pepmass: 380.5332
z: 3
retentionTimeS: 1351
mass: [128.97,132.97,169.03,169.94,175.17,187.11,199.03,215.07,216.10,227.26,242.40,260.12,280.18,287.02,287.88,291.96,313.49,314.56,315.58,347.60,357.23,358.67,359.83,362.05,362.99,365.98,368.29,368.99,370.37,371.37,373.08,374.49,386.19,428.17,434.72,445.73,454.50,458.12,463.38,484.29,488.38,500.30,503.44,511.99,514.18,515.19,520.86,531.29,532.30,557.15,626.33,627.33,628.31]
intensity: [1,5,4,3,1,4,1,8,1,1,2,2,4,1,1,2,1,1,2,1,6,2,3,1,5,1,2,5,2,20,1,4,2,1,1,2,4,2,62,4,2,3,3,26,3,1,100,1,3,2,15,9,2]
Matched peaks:
187.11: a2
215.07: b2
463.38: y9(2+)
484.29: y4
511.99: y10-18(2+)
520.86: y10(2+)
Leading candidate: VDGNGNVSIHK
Chance of being right: 99%
Formula: C47H78N16O17
Monoisotopic mass: 1138.5731 Da
Share of listed intensity explained: 59%
Bonds covered: 3 of 10
Neutral mass: 1138.578 Da

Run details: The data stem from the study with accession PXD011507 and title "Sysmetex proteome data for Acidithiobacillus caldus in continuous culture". Sample: Acidithiobacillus caldus. Sample conditions: strain: DSM 8584; genome: GCF_000175575.2; setting: axenic continuous culture, 38 °C; medium: Mackintosh basal salt medium with 5 mM potassium tetrathionate, pH 2.0. Peptides were produced with trypsin as the protease. Mass spectrometer LTQ Orbitrap Elite, fragmentation CID. Expect fragment mass errors of up to 0.5 m/z.